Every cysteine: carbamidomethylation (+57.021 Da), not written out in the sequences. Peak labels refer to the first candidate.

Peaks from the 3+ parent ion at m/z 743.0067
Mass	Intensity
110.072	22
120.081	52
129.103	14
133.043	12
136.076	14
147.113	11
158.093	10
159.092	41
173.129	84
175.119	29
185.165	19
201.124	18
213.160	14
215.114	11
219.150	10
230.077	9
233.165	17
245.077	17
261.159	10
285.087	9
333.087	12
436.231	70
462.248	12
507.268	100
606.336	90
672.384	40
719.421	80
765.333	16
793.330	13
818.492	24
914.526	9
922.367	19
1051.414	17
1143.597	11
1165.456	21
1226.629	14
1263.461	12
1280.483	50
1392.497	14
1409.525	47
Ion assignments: imm. H (110.072); imm. F (120.081); imm. C(cam) (133.043); y1-NH3 (158.093); y1 (175.119); VL-CO internal (185.165); VL internal (213.160); y2-NH3 (215.114); ND internal (230.077); DE internal (245.077); b3 (333.087); y4 (436.231); y5 (507.268); y6 (606.336); y7 (719.421); a7 (765.333); b7 (793.330); y8 (818.492); b8 (922.367); b9 (1051.414); b10 (1165.456); b11-NH3 (1263.461); b11 (1280.483); b12-NH3 (1392.497); b12 (1409.525)
Hits:
  DGCLN[Ammonia-loss]HIEENDEVLVAGFGR (likely)
Precursor neutral mass: 2225.998 Da

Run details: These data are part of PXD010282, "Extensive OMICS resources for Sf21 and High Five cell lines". Species in the dataset: Spodoptera frugiperda and Trichoplusia ni. Recorded for this sample: strain: Sf21; material: cells; extract: tryptic peptides, high pH reversed-phase prefractionated; method: MaxQuant Andromeda peak list, HCD FTMS. Enzyme: trypsin. The peak lists were processed by MaxQuant, which moves fragments of known charge to their 1+ m/z.